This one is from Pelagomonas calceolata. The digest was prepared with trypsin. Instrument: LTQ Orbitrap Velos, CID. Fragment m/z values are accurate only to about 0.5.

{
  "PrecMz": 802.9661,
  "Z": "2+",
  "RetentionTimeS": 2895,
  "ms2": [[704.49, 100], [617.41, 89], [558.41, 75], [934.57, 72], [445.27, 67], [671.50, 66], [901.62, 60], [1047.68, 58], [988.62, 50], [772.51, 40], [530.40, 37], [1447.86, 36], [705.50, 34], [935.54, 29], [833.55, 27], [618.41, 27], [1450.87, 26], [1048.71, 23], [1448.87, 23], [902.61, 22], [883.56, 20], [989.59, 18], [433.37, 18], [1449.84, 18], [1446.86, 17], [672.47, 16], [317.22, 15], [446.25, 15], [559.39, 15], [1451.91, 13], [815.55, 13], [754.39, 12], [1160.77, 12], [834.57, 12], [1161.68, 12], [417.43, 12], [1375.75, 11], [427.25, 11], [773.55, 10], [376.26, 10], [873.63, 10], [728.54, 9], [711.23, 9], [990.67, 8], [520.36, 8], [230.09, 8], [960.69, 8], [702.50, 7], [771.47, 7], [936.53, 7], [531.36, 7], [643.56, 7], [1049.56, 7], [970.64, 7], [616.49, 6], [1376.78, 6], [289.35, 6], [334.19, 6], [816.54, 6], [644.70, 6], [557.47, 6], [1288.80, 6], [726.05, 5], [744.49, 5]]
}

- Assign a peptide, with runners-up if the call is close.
  [TMT6plex]-SQILTESPSGK[TMT6plex]
Probability: 99%

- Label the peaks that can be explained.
  a1 at 289.35, b1 at 317.22, y1 at 376.26, a2 or y6^2 at 417.43, b2-18 at 427.25, y2 at 433.37, b2 at 445.27, b2 13C at 446.25, y3 at 520.36, a3 at 530.40, b3 at 558.41, b3 13C at 559.39, y4 at 617.41, y4 13C at 618.41, a4 at 643.56, b4 at 671.50, b4 13C at 672.47, y5 at 704.49, y5 13C at 705.50, a5 at 744.49, b5 at 772.51, b5 13C at 773.55, y6-18 at 815.55, y6 at 833.55, y6 13C at 834.57, a6 at 873.63, b6-18 at 883.56, b6 at 901.62, b6 13C at 902.61, y7 at 934.57, y7 13C at 935.54, a7 at 960.69, b7-18 at 970.64, b7 at 988.62, b7 13C at 989.59, y8 at 1047.68, y8 13C at 1048.71, y9 at 1160.77, y10 at 1288.80

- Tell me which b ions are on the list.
  b1, b2, b3, b4, b5, b6 and b7.

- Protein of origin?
  ferredoxin--NADP(+) reductase (PECAL_5P09640, A0A8J2ST07), residues 52 to 62.

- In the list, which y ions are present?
  y1, y2, y3, y4, y5, y6, y7, y8, y9 and y10.

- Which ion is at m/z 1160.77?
  Peak m/z 1160.77 -> y9: the last 9 residues (ILTESPSGK), charge 1+.